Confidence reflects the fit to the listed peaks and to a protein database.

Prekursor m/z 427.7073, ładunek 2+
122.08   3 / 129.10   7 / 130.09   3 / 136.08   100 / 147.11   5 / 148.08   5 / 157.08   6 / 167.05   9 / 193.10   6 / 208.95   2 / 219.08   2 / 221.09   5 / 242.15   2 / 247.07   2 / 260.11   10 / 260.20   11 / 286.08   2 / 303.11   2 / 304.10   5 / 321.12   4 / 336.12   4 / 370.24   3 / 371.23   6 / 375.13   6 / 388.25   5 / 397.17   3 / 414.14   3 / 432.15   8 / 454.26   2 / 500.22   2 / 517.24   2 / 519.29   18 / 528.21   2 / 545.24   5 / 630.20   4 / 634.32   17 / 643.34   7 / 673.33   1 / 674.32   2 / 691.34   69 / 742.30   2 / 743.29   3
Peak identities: 147.11 y(1) +K, 260.20 y(2) +L, 388.25 y(3) +Q, 519.29 y(4) +M, 634.32 y(5) +D, 691.34 y(6) +G, 221.09 b(2) +YG, 336.12 b(3) +D, 129.10 y(1)-H2O, 130.09 y(1)-NH3, 370.24 y(3)-H2O, 371.23 y(3)-NH3, 673.33 y(6)-H2O, 674.32 y(6)-NH3, 193.10 a(2), 219.08 int DM-CO, 242.15 int QL, 247.07 int DM, 260.11 int MQ, 304.10 int GDM, 375.13 int DMQ, 432.15 int GDMQ, 136.08 immonium Y
Best candidate: YGDMQLK, 99%
PTMs: none | Theoretical neutral mass: 853.4004 Da | Precursor mass error: -0.4 ppm | Bond coverage: 6 of 6 | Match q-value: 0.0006 | Source protein: Flagella associated protein (SS50377_18902, V6LAX1) | Location: 494-500 | Protein's organism: Spironucleus salmonicida | Residues the ladder does not order: none

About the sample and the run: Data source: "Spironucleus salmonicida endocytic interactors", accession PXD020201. The sample was taken from Spironucleus salmonicida. Digestion: trypsin. The instrument was Orbitrap Fusion Lumos.